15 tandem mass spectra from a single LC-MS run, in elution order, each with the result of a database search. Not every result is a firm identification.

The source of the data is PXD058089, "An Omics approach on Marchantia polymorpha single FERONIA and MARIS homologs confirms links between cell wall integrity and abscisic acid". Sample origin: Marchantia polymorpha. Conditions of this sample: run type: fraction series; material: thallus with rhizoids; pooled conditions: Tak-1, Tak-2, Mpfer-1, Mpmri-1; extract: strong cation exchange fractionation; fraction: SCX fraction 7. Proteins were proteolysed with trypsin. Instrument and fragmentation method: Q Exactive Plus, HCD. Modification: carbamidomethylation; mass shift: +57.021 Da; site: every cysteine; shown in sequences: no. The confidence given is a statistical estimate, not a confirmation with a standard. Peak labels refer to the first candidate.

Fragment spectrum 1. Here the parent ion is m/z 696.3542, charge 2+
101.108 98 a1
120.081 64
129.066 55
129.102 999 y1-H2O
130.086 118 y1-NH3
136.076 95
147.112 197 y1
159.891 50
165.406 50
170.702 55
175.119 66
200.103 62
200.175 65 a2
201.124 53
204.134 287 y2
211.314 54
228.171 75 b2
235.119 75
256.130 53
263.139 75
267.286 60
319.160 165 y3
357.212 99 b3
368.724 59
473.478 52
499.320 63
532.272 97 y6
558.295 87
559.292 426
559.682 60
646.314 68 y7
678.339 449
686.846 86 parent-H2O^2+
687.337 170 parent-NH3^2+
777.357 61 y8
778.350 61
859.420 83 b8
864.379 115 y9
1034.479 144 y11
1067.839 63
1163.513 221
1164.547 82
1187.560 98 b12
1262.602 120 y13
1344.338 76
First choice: KVEGLSMNGGVDGK selected as M+1, probability 99%

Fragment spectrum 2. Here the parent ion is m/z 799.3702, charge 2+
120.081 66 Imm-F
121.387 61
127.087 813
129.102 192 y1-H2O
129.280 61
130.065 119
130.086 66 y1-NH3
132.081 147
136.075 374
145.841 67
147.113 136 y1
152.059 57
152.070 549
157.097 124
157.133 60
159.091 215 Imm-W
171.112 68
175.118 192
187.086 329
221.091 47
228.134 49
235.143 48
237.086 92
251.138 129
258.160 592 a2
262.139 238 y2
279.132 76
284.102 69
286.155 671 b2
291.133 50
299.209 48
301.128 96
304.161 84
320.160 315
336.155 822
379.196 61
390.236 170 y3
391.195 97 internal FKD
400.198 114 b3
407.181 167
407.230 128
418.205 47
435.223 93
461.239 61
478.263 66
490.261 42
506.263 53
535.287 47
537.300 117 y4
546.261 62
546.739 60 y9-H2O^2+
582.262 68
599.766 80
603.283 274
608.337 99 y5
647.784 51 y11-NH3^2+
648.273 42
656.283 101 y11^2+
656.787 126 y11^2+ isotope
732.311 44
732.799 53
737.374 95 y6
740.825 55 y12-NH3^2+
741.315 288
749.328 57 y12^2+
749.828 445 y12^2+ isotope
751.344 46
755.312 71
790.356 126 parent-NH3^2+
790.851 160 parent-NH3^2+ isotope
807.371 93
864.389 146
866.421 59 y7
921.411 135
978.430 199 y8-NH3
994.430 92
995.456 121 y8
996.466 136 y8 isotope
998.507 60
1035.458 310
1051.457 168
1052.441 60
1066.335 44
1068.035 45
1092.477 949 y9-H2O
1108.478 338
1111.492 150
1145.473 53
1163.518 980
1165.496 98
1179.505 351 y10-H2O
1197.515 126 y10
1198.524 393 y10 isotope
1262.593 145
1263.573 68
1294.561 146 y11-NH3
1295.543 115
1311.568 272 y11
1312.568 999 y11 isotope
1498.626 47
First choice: VWNSDEEEAFKDK selected as M+1, probability 90%

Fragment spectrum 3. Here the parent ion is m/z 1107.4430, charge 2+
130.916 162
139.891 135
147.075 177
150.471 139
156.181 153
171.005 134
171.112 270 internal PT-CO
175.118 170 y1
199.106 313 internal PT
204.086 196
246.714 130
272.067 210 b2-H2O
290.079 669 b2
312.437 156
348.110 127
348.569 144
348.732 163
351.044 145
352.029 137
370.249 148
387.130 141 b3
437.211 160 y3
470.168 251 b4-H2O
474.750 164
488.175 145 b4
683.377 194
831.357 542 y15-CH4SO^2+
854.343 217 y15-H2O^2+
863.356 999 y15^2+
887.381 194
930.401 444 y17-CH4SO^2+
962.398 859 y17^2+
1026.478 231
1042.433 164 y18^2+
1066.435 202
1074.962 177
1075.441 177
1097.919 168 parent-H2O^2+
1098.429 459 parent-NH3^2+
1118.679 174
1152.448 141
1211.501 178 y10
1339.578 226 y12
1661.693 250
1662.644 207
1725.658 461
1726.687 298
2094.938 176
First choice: ECPTPECGAGTFM[Oxidation]ANHFDR selected as M+1, probability 85%

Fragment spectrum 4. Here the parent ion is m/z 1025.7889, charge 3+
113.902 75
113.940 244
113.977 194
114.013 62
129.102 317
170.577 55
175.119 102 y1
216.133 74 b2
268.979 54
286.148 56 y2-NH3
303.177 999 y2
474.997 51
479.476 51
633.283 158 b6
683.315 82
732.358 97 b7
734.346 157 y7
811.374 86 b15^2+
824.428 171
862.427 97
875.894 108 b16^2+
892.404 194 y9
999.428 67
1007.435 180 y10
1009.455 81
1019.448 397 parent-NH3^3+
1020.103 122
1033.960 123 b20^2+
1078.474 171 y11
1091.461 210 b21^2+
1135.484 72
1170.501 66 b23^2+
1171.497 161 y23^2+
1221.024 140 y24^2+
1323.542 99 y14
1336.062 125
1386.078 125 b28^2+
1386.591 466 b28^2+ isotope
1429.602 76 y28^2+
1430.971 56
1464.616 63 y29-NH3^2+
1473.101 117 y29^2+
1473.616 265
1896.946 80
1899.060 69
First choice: KSSTNDVSASRDELMEGGMADSASSAADQR selected as M+2, probability 90%

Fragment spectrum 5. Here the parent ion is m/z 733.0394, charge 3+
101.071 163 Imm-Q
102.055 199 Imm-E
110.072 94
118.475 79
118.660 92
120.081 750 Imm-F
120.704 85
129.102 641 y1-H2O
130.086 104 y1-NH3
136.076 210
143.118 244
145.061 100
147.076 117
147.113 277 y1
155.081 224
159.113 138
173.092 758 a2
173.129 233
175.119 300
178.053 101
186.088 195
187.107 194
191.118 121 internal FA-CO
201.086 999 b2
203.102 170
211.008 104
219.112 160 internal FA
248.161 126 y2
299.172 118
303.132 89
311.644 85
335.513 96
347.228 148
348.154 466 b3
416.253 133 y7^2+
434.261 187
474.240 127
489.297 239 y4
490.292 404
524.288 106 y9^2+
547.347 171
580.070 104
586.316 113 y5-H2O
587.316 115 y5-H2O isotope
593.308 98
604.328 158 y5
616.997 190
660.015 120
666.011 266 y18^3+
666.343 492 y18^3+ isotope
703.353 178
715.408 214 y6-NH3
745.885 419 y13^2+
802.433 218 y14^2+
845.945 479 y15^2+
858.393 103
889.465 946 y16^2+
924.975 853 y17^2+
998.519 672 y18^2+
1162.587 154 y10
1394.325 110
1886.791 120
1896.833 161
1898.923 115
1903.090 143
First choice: AEFASSIAEKDSEVKDLQTK selected as M+1, probability 99%

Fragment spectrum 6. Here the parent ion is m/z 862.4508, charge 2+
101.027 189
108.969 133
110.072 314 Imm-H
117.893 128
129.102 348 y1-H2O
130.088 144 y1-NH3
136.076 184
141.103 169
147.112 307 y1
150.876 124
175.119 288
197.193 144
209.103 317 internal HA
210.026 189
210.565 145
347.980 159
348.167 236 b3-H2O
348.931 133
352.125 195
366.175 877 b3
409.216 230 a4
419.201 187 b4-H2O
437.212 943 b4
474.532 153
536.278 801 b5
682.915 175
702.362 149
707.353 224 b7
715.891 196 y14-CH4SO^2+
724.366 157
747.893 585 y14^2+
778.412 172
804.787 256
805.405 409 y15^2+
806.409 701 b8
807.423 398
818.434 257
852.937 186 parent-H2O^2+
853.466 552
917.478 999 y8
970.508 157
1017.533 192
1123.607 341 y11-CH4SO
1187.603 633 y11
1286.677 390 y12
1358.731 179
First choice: LDHAVGNVPNLM[Oxidation]EAVK selected as M+1, probability 98%

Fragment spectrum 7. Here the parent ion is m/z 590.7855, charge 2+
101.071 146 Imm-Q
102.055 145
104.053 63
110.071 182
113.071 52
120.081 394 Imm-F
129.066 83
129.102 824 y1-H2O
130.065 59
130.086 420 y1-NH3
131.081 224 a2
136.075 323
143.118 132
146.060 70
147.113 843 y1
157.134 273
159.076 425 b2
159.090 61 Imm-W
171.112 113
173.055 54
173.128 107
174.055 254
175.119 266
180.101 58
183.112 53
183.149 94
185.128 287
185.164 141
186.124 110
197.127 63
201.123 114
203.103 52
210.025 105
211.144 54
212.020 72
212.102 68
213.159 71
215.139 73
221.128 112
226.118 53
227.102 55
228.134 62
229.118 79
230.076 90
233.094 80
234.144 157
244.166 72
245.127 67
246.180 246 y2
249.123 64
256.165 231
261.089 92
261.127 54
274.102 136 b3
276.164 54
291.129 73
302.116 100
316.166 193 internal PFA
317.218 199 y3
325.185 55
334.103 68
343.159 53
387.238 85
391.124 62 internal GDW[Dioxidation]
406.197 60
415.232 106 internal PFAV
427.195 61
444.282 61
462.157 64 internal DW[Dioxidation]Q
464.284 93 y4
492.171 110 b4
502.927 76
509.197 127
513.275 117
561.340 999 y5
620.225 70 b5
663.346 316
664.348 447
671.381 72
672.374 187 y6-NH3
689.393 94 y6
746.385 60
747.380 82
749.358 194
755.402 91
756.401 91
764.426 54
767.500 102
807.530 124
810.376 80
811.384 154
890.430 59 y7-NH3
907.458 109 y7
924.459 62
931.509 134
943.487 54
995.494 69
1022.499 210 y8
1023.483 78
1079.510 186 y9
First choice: TGDW[Dioxidation]QPFAVK, probability 90%

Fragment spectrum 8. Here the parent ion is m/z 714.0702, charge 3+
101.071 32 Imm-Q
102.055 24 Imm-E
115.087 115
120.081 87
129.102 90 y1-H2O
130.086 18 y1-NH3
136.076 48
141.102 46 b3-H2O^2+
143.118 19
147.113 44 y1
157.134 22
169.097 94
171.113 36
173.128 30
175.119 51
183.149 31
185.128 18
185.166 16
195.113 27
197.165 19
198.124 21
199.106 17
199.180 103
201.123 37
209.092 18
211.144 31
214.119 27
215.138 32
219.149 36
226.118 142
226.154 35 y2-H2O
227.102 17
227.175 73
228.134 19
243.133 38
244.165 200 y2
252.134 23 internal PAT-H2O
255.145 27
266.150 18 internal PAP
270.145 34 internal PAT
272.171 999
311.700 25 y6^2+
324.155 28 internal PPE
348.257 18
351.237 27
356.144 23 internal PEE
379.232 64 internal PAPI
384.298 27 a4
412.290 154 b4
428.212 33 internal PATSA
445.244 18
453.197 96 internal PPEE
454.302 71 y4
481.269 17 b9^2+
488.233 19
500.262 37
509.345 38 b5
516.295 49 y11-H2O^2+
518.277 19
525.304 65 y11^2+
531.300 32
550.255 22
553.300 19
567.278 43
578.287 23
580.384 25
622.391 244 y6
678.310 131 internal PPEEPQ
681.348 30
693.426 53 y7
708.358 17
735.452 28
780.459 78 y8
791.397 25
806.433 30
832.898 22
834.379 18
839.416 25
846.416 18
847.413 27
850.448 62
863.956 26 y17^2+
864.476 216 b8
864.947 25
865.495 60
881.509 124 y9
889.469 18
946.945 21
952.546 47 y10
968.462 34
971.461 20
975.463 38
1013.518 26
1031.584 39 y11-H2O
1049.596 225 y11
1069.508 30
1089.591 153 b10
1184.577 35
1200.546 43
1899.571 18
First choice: KLGLPPEEPQPATSAPAPIPK selected as M+2, probability 99%

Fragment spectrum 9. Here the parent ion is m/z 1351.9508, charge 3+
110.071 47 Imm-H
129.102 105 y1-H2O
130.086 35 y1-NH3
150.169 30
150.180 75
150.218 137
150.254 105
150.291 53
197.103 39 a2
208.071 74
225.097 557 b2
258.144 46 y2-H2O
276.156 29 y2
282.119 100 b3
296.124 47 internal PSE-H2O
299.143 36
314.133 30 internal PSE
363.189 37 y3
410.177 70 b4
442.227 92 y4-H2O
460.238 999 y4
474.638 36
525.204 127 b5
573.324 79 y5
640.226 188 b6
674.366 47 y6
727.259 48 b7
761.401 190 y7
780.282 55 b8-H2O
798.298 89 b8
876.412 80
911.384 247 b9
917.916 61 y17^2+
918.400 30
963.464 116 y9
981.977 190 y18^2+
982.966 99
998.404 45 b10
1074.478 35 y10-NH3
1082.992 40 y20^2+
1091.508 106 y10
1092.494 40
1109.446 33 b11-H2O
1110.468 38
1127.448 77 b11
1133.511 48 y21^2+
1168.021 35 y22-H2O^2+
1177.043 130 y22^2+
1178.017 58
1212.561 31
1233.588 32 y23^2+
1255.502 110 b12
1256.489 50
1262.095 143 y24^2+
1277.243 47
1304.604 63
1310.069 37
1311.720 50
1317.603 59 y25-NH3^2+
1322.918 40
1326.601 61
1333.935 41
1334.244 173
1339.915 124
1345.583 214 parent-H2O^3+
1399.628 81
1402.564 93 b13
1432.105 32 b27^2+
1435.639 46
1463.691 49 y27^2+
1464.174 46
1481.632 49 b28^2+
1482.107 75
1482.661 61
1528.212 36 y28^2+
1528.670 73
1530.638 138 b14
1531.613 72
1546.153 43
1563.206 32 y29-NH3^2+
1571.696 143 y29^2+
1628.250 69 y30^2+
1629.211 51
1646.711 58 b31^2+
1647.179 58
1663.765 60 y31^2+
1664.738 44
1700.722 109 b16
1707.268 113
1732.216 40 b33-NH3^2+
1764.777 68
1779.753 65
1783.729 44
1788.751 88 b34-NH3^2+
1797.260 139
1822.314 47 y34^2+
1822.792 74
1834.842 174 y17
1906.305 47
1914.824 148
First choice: SHGQDDSALSEQFQGLSTSDKPSSQMNVQSDSTLPSEK selected as M+1, probability 99%

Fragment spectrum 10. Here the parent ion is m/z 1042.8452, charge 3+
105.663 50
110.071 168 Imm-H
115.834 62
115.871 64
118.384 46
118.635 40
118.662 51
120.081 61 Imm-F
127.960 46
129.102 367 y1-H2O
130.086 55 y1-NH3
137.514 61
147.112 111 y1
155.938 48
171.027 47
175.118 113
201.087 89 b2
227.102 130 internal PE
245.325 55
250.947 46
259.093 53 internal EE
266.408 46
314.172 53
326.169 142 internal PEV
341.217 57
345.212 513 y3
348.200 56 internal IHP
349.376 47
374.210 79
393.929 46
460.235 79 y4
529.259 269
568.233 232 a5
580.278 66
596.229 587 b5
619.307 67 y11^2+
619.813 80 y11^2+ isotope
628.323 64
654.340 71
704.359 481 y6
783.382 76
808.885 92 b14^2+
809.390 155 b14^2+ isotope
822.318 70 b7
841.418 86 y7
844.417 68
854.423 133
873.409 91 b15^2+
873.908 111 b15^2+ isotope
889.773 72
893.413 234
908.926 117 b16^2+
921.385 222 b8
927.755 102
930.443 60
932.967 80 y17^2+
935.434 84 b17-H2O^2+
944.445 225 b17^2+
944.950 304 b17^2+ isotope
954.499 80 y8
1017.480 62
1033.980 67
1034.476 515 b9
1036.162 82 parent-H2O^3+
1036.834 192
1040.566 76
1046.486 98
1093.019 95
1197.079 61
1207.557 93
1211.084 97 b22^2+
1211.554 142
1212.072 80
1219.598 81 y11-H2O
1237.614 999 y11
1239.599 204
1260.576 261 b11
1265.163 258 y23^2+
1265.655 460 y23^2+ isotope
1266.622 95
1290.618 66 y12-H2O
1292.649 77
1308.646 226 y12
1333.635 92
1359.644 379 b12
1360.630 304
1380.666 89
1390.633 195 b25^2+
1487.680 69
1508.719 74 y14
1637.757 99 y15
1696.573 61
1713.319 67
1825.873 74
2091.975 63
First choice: AEEEHPEVLPEVKEEAAPGEIHPFDPTK selected as M+2, probability 99%

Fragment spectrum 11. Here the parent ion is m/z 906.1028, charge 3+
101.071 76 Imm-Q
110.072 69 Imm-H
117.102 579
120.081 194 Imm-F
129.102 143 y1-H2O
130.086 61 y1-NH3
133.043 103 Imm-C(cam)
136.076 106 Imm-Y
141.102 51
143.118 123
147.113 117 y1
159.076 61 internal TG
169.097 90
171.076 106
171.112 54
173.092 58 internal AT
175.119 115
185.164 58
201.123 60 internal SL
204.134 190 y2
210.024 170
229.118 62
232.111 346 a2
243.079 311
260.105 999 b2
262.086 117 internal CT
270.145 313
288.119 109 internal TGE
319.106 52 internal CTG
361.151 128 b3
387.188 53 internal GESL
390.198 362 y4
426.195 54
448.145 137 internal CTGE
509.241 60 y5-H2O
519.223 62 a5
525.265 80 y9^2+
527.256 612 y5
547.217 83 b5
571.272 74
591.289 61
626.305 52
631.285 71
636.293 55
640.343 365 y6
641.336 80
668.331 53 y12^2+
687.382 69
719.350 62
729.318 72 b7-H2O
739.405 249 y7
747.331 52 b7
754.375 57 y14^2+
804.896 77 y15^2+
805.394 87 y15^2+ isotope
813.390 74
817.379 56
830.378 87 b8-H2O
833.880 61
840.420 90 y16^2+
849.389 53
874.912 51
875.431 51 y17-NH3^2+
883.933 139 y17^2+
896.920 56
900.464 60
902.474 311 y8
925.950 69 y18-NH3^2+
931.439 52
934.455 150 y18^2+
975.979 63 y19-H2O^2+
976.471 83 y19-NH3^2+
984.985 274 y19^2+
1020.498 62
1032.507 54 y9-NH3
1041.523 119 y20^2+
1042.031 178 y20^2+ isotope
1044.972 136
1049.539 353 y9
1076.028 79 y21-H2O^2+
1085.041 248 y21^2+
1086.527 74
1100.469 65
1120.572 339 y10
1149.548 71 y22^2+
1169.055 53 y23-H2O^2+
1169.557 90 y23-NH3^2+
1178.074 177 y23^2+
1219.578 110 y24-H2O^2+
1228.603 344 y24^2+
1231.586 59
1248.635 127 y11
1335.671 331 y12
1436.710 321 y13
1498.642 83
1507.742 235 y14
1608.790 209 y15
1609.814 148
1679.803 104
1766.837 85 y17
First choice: VCTGESLTTSATATSQAFYVIHGEGK selected as M+1, probability 99%

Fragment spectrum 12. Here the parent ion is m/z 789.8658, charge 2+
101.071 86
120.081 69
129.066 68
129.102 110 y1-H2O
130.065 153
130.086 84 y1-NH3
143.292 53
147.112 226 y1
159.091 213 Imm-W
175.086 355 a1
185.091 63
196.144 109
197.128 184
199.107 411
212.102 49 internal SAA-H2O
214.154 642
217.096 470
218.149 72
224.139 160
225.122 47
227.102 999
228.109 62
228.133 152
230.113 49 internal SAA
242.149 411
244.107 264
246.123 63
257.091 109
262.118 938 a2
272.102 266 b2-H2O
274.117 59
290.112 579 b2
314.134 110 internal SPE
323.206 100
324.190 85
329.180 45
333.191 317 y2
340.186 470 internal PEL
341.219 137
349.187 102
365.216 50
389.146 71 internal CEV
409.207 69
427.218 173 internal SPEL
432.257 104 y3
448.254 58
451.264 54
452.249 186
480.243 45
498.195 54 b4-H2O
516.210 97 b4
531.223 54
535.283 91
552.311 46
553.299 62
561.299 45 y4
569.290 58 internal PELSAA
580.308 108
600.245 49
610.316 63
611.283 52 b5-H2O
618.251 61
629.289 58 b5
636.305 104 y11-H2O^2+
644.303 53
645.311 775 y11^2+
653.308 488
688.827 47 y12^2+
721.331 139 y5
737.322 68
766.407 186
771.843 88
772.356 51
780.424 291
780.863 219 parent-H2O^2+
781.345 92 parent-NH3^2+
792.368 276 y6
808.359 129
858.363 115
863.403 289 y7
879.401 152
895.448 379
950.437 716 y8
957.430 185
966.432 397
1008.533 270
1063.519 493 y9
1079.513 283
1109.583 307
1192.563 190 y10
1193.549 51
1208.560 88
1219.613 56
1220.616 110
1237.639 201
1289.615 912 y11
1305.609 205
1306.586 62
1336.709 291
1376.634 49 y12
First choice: W[Oxidation]SPELSAACEVWK, probability 75%

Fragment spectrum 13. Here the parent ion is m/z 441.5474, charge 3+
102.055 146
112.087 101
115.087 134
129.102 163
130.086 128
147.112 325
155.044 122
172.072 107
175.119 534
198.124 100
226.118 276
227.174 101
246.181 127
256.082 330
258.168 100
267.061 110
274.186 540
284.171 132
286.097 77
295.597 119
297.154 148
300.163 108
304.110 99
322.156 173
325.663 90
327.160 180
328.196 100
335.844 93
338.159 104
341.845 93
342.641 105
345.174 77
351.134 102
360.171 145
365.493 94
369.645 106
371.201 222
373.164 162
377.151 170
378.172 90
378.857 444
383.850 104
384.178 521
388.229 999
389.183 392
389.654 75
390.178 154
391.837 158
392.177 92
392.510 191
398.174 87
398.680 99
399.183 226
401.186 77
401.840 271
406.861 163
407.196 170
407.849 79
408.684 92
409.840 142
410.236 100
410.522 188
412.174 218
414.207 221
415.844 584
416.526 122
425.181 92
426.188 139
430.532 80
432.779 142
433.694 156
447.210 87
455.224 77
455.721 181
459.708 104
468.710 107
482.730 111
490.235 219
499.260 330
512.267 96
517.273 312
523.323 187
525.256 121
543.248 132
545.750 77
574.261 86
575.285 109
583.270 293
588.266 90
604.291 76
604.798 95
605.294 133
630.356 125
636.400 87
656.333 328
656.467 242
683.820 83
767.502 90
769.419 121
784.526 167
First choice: no confident match

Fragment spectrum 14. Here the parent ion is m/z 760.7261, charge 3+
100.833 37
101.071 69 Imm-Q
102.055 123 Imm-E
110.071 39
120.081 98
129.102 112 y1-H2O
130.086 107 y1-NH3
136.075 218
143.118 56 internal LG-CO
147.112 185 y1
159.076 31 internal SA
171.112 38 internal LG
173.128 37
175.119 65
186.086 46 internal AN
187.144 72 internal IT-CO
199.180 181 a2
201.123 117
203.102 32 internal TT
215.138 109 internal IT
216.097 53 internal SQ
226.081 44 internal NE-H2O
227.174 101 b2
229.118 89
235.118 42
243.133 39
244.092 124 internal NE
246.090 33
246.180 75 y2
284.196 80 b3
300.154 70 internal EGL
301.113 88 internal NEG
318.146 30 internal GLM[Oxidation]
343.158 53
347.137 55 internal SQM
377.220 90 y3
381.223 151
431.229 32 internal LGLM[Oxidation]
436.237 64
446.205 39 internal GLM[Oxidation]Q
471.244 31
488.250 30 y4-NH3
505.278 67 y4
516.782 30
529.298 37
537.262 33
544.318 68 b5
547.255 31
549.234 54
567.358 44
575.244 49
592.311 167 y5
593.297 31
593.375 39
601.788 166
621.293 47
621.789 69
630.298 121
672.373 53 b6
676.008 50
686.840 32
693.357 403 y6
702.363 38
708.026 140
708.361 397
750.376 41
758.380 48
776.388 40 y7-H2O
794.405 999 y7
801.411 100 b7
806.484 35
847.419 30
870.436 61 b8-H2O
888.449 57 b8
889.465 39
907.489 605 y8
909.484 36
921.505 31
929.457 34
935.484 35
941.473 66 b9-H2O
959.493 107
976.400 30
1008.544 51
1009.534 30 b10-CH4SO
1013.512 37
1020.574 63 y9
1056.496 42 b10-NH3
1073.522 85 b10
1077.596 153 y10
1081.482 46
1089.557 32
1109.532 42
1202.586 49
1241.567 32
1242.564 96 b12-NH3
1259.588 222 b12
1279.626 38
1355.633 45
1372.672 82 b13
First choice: LLGLM[Oxidation]QESANEGLITTSQMVK selected as M+1, probability 99%

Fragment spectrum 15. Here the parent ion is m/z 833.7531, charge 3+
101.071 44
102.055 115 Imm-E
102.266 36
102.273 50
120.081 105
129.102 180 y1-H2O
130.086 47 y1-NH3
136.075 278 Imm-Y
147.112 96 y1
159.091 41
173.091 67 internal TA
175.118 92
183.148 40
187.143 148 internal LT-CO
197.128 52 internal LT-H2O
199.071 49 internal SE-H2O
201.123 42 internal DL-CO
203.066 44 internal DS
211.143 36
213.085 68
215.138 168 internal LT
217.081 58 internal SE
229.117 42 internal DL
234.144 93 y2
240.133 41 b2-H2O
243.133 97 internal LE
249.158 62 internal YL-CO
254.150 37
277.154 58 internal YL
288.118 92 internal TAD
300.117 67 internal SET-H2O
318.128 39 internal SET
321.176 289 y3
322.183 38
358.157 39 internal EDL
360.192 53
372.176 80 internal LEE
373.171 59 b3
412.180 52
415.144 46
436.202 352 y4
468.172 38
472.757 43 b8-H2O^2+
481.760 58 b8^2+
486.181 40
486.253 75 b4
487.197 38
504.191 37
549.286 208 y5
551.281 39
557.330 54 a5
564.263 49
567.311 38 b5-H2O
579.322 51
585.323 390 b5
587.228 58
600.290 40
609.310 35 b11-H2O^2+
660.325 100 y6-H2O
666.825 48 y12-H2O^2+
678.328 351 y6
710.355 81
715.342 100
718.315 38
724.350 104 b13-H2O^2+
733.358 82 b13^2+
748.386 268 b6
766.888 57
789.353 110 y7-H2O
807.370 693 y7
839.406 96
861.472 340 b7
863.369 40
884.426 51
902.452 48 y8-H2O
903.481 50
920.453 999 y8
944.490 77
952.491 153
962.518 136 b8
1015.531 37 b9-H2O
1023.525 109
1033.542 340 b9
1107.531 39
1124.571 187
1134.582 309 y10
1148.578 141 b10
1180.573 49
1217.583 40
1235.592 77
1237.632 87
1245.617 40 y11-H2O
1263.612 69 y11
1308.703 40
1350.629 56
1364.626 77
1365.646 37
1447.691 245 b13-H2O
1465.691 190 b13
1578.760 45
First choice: KEDLVYLTADSETILEELDSSK selected as M+1, probability 99%